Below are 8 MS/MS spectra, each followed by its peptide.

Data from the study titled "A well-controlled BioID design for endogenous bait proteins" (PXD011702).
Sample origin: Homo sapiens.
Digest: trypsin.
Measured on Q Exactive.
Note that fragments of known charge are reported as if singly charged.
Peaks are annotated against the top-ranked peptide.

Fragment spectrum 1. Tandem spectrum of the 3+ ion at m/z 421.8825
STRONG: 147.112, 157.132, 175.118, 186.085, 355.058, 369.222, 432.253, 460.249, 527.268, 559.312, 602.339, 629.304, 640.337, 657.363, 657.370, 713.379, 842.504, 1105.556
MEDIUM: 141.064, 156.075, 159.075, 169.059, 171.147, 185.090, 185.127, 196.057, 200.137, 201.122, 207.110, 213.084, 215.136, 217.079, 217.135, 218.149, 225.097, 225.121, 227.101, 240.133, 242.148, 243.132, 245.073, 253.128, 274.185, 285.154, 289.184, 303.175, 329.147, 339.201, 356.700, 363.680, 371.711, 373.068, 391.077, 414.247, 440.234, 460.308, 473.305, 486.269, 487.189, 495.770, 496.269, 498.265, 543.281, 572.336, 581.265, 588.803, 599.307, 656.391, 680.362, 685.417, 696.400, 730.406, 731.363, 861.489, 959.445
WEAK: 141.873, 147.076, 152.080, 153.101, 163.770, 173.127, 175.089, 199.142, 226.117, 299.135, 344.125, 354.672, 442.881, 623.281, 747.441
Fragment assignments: y1 +K at 147.11, y2 +A at 218.15, y6 at 747.44, y7 +N at 861.49, y8(2+) +E at 495.77, y9 +D at 1105.56, y10(2+) +A at 588.80, b2 +SA at 159.08, y2-18 at 200.14, y2-17 at 201.12, b2-18 at 141.06, y8(2+) iso1 at 496.27
Peptide: SADENYRPLAK - very likely
Elemental formula: C54H86N16O19; Monoisotopic mass: 1262.6255 Da; Precursor error: +0.1 ppm; Order not fixed by the main ion series: Y6-L9

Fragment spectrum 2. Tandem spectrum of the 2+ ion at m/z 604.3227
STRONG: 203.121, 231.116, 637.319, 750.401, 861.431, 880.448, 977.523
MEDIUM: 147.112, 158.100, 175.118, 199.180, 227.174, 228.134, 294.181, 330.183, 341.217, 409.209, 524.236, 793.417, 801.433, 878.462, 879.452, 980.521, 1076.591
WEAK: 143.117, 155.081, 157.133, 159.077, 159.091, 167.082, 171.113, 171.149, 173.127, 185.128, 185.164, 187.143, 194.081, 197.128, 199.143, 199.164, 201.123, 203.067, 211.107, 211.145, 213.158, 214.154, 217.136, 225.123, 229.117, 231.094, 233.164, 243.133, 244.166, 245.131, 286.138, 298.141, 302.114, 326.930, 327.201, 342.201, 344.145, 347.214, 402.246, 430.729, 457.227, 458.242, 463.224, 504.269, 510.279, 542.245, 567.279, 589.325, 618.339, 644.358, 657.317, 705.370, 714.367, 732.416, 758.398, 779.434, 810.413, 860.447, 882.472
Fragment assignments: y1 +K at 147.11, y2 +F at 294.18, y3 +D at 409.21, y4 +D at 524.24, y5 +I at 637.32, y6 +L at 750.40, y7 +Q at 878.46, y8 +V at 977.52, y9 +V at 1076.59, b2 +MV at 231.12, b3 +V at 330.18, b4 +Q at 458.24, y7-18 at 860.45, y7-17 at 861.43, y7-18(2+) at 430.73, a2 at 203.12, int(VV-28) at 171.15, int(VV) at 199.14, int(LI-28) at 199.18, int(ID-28) at 201.12, int(LI) at 227.17, int(VQ) at 228.13, int(ID) at 229.12, int(VVQ) at 327.20, int(VQL) at 341.22, int(LID) at 342.20, int(IDD) at 344.15, int(LIDD) at 457.23
Peptide: MVVQLIDDFK - very likely; alternatively MVVQLLDDFK - long shot
Elemental formula: C55H90N12O16S; Monoisotopic mass: 1206.6318 Da; Precursor error: -0.8 ppm; Order not fixed by the main ion series: none

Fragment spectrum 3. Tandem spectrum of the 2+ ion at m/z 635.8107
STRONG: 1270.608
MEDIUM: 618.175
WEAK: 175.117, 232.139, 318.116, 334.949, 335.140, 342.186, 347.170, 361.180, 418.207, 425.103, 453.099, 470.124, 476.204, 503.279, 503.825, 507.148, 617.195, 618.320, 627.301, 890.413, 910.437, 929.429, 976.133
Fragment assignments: y1 +R at 175.12, y2 +G at 232.14, y3 +E at 361.18, y4 +D at 476.20, y8 at 929.43, b3 +ANR at 342.19, b8 at 910.44, parent-17(2+) at 627.30, parent at 1270.61
Peptide: ANRPLQDDEGR - very likely
Elemental formula: C50H83N19O20; Monoisotopic mass: 1269.6062 Da; Precursor error: +0.5 ppm; Order not fixed by the main ion series: A1-R3, P4-D7

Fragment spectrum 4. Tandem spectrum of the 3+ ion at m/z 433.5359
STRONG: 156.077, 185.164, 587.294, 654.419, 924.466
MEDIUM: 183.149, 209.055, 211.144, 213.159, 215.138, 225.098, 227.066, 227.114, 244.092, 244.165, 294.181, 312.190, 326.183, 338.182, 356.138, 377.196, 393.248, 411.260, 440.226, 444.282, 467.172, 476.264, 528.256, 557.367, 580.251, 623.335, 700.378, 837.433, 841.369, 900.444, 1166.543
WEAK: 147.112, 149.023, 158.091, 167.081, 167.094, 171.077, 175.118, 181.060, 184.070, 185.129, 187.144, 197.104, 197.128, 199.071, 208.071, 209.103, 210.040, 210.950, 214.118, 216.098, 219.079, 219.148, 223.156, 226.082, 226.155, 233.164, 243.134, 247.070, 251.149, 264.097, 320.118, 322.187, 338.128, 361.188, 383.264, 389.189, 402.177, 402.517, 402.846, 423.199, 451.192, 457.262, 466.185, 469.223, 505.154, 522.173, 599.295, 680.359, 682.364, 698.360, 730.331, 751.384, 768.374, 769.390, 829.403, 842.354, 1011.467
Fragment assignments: y1 +H at 156.08, y2 +A at 227.11, y3 +V at 326.18, y4 +N at 440.23, y5 +F at 587.29, y6 +L at 700.38, y7 +H at 837.43, y8 +S at 924.47, y9(2+) +M at 528.26, b2 +DQ at 244.09, y2-18 at 209.10, y4-17 at 423.20, y10-17 at 1166.54, b2-18 at 226.08, b2-17 at 227.07, b7-18 at 841.37, b7-17 at 842.35, a2 at 216.10, int(MSH-18) at 338.13, int(SHL) at 338.18, int(MSH) at 356.14, int(FNV) at 361.19, int(MSHL) at 469.22
Peptide: DQMSHLFNVAH - near certain
Elemental formula: C56H83N17O17S; Monoisotopic mass: 1297.5874 Da; Precursor error: -1.1 ppm; Order not fixed by the main ion series: D1-Q2

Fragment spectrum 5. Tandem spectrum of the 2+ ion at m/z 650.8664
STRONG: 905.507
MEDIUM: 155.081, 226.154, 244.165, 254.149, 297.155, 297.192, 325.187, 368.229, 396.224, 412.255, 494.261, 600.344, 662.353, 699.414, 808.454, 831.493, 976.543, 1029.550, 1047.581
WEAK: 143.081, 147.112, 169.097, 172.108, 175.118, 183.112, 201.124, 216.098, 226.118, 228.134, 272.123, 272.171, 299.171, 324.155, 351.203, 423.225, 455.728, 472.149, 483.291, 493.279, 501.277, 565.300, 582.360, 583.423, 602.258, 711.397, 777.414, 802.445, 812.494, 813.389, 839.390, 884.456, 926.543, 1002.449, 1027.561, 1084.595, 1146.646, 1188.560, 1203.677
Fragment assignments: y1 +K at 147.11, y2 +P at 244.17, y4 +PA at 412.26, y5 +A at 483.29, y6 +V at 582.36, y7 +E at 711.40, y8 +P at 808.45, y9 +P at 905.51, y10 +A at 976.54, y11 +A at 1047.58, y12 +V at 1146.65, y13 +G at 1203.68, b2 +PG at 155.08, b3 +V at 254.15, b4 +A at 325.19, b5 +A at 396.22, b6 +P at 493.28, y3-18 at 297.19, a3 at 226.15, a5 at 368.23, int(AA) at 143.08, int(AP) at 169.10, int(GVA) at 228.13, int(GVAA) at 299.17, int(PPE) at 324.16, int(PPEV) at 423.23, int(PPEVA) at 494.26, int(PEVAPA) at 565.30
Peptide: PGVAAPPEVAPAPK - near certain
Elemental formula: C60H97N15O17; Monoisotopic mass: 1299.7187 Da; Precursor error: -0.3 ppm; Order not fixed by the main ion series: P11-A12

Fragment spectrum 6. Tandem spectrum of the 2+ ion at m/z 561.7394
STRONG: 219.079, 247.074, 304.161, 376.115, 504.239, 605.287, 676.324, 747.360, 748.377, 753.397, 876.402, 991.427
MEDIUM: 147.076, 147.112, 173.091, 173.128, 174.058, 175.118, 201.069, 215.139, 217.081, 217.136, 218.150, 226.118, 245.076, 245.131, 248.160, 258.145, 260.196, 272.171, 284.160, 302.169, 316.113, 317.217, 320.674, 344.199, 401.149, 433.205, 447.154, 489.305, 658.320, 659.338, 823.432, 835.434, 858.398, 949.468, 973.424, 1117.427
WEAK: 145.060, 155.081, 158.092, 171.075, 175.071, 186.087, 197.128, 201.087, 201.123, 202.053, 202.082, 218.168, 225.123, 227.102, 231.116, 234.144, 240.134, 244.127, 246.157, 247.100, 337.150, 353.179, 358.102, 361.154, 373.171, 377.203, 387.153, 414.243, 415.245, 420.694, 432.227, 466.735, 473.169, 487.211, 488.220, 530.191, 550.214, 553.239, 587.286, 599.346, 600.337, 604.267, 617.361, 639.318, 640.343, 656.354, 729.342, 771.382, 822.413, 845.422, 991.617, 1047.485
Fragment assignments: y1 +R at 175.12, y2 +E at 304.16, y3 +E at 433.21, y4 +A at 504.24, y5 +T at 605.29, y6 +A at 676.32, y7 +A at 747.36, y8 +E at 876.40, y9 +D at 991.43, b2 +MD at 247.07, b3 +E at 376.12, b4 +A at 447.15, y1-17 at 158.09, y4-17 at 487.21, y8-18 at 858.40, y9-18 at 973.42, b3-18 at 358.10, a2 at 219.08, int(AT-18) at 155.08, int(AT) at 173.09, int(EA) at 201.09, int(DE-28) at 217.08, int(AAT-18) at 226.12, int(AAT) at 244.13, int(DE) at 245.08, int(DEA) at 316.11, int(EAAT) at 373.17, int(DEAA) at 387.15
Peptide: MDEAATAEER - near certain
Elemental formula: C43H71N13O20S; Monoisotopic mass: 1121.4659 Da; Precursor error: -1.5 ppm; Order not fixed by the main ion series: none

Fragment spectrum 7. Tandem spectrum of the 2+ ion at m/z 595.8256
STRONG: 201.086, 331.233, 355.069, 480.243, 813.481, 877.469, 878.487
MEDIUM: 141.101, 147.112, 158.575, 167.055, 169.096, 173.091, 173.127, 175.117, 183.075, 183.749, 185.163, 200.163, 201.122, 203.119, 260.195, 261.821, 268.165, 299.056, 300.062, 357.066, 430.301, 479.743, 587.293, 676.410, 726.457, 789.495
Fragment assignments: y1 +K at 147.11, y2 +L at 260.20, y3 +A at 331.23, y4 +V at 430.30, y6 +M(+15.99)V at 676.41, y8 +SN at 877.47, b2 +EA at 201.09, y8-64 at 813.48, b2-18 at 183.08, a2 at 173.09, int(IS-28) at 173.13, int(IS) at 201.12
Peptide: EAISNM(+15.99)VVALK - near certain
Elemental formula: C51H91N13O17S; Monoisotopic mass: 1189.6377 Da; Precursor error: -0.8 ppm; Order not fixed by the main ion series: E1-A2, S4-N5, M6-V7

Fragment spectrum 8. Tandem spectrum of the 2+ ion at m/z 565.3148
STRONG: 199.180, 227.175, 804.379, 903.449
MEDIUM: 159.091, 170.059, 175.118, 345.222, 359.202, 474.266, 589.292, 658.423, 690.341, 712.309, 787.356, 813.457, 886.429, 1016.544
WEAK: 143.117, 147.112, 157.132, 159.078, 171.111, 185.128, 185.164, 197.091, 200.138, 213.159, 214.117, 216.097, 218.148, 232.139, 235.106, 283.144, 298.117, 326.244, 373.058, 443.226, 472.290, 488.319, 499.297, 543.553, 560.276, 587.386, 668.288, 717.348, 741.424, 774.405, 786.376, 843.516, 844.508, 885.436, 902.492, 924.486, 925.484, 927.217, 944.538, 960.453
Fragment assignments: y1 +R at 175.12, y2 +G at 232.14, y3 +L at 345.22, y4 +E at 474.27, y5 +D at 589.29, y6 +T at 690.34, y7 +N at 804.38, y8 +V at 903.45, b2 +LI at 227.18, b3 +V at 326.24, y7-18 at 786.38, y7-17 at 787.36, y8-18 at 885.44, y8-17 at 886.43, y8-18(2+) at 443.23, a2 at 199.18, int(LG-28) at 143.12, int(LG) at 171.11, int(IV-28) at 185.16, int(IV) at 213.16, int(VN) at 214.12, int(NT) at 216.10
Peptide: LIVNTDELGR - near certain
Elemental formula: C48H84N14O17; Monoisotopic mass: 1128.6139 Da; Precursor error: +1.0 ppm; Order not fixed by the main ion series: none